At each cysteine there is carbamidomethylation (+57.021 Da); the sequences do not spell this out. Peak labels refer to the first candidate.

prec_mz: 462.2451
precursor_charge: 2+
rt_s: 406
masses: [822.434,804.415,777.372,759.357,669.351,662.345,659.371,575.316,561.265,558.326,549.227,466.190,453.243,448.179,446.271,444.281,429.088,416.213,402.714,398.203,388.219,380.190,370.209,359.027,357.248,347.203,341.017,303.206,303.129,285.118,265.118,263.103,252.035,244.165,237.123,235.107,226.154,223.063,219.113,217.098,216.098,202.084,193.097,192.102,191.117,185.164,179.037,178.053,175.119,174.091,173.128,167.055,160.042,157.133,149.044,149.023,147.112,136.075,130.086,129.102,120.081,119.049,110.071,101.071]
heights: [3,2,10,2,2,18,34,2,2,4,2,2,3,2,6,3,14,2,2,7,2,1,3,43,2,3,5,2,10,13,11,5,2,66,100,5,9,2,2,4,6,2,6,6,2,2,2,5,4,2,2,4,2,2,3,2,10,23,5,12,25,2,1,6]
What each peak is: y1 147.112, y2 244.165, y3 357.248, y4 444.281, y5 558.326, y6 659.371, y7 822.434, b2 265.118, b7 777.372, y1-H2O 129.102, y1-NH3 130.086, y2-H2O 226.154, y7-H2O 804.415, y7-H2O^2 402.714, b5-H2O 549.227, a2 237.123, precursor-H2O^2 453.243, int(NS) 202.084, int(TN) 216.098, int(TNS-H2O) 285.118, int(TNS) 303.129, int(TNSI) 416.213, int(YTNS) 466.190, Y immonium 136.075
Interpretation: TYTNSIPK
Confidence: very strong, 99%
Formula: C41H66N10O14; Calculated mass: 922.4760 Da; Error: -0.4 ppm; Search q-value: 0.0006; Protein match: Uncharacterized protein (DDB_G0284169, Q54Q29); Protein positions: 53-60; Observed mass: 922.476 Da; Order not shown by the fragments: none

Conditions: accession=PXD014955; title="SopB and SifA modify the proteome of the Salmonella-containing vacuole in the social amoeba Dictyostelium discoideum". Species in the dataset: Dictyostelium discoideum and Salmonella enterica subsp. enterica serovar Typhimurium str. 14028S. Sample details: fraction: gel slice 1. The protein sample was treated with trypsin for digestion. Recorded with HCD fragmentation (instrument: Q Exactive).